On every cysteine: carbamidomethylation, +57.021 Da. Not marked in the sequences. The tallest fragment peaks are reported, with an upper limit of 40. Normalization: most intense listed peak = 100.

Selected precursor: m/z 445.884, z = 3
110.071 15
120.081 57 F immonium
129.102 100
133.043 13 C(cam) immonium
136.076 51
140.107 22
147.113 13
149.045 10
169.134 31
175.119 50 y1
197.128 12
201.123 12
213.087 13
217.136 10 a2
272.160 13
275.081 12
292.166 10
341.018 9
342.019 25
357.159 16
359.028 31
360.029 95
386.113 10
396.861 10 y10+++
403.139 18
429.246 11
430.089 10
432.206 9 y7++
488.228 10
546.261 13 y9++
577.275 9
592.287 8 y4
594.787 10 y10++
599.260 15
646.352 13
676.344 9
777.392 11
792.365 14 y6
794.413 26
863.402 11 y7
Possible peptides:
#1 FPDLAAEKECR, firm
Modified residues: only the fixed ones
Formula: C57H90N16O19S
Calculated mass: 1334.6289 Da
Matched intensity: 25%
Cleavages seen: 6 of 10
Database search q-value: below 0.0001
Source protein: Coiled-coil domain-containing protein 25 (CCDC25, Q86WR0)
Species: Homo sapiens
Stretches of unproven order: D3-L4, A6-E7, K8-C10

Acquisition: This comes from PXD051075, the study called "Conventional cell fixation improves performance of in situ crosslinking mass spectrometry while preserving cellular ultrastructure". Species in the dataset: Escherichia coli and Homo sapiens. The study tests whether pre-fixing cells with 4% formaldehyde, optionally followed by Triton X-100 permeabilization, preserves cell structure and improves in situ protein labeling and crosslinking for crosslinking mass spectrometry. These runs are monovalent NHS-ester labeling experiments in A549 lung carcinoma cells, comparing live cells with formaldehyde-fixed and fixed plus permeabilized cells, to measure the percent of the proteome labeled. Sample conditions: strain: A549; material: cells; treatment: no fixation; dose: 1 mM labeling reagent; time: 30 min labeling; medium: Ham's F-12K with 10% FBS. Digested with trypsin. Fragmentation by HCD; spectra measured on Orbitrap Eclipse.